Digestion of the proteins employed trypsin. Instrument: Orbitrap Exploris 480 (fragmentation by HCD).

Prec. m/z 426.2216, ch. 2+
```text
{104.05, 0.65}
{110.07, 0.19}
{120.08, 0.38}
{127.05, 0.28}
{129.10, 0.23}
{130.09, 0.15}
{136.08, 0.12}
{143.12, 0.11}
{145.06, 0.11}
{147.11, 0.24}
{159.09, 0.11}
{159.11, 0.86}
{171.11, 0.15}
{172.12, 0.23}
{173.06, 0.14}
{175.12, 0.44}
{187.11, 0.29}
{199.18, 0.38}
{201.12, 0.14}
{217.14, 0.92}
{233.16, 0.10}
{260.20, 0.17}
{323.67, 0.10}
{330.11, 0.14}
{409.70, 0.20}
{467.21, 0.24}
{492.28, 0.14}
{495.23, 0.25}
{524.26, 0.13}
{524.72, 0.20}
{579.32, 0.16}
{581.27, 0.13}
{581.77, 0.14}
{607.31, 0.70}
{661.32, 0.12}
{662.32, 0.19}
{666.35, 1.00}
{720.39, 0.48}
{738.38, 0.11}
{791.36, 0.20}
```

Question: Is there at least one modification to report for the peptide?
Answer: No, none to report.

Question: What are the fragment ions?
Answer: {"147.11": "y(1) +K", "260.20": "y(2) +I", "492.28": "y(4) +TM", "607.31": "y(5) +D", "720.39": "y(6) +I", "129.10": "y(1)-H2O", "130.09": "y(1)-NH3", "217.14": "a(2)", "104.05": "Imm-M"}

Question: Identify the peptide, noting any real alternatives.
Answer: MIDTMIK
Est. probability: 99%

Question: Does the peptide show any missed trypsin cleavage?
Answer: Missed sites: 0.

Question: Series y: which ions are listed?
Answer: y1, y2, y4, y5 and y6.

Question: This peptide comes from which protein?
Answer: Beta-ketothiolase (phaA, Q1MAD4, Rhizobium johnstonii), residues 140 to 146; the same sequence is also encoded elsewhere (other genes: 12).